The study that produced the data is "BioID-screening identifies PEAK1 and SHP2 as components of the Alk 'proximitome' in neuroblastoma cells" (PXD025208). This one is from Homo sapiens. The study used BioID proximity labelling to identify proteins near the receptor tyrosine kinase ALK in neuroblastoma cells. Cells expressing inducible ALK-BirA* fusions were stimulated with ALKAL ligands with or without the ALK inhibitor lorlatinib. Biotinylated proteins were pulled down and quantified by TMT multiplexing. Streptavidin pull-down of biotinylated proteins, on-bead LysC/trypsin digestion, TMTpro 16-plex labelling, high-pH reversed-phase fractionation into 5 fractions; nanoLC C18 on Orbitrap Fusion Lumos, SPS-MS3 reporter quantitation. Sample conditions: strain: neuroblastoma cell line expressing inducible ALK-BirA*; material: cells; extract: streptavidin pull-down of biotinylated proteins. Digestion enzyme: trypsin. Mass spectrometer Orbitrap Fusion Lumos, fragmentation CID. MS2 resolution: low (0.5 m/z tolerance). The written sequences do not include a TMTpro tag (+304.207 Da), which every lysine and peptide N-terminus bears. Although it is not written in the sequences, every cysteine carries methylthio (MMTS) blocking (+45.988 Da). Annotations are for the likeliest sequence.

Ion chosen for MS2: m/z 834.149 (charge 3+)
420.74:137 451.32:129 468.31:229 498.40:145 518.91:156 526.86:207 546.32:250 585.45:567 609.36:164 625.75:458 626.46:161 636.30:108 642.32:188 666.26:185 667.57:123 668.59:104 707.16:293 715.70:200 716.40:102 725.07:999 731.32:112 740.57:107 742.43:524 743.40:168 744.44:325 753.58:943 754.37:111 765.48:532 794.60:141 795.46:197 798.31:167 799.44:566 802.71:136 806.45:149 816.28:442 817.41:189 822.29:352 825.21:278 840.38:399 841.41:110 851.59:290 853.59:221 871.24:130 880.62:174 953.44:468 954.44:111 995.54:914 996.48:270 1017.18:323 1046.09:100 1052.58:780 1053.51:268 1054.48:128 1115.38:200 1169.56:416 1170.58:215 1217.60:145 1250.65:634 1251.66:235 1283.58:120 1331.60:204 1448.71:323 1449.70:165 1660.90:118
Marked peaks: y4 at 468.31; y8 at 840.38; y8++ at 420.74; y9 at 953.44; y14 at 1448.71; y15++ at 753.58; y17++ at 851.59; b3 at 546.32; b5 at 742.43; b6 at 799.44; b8 at 995.54; b8++ at 498.40; b15 at 1660.90; b19++ at 1017.18; b21++ at 1115.38; b14-H2O++ at 765.48; y10++ or b9++ at 526.86; y12++ or b11++ at 625.75; y14++ or b13++ at 725.07; y8-H2O or b15-H2O++ at 822.29; y10 or b9 at 1052.58; y12 or b11 at 1250.65; y8 isotope at 841.41; y9 isotope at 954.44; b8 isotope at 996.48; y14 isotope at 1449.70
ID: VAAPVGPVGPTPTVLPM(+15.99)GAPVPR - 98%
Bond coverage: 9 of 22
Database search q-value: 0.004
Source protein: Splicing factor 3B subunit 2 (SF3B2, Q13435)
Protein's organism: Homo sapiens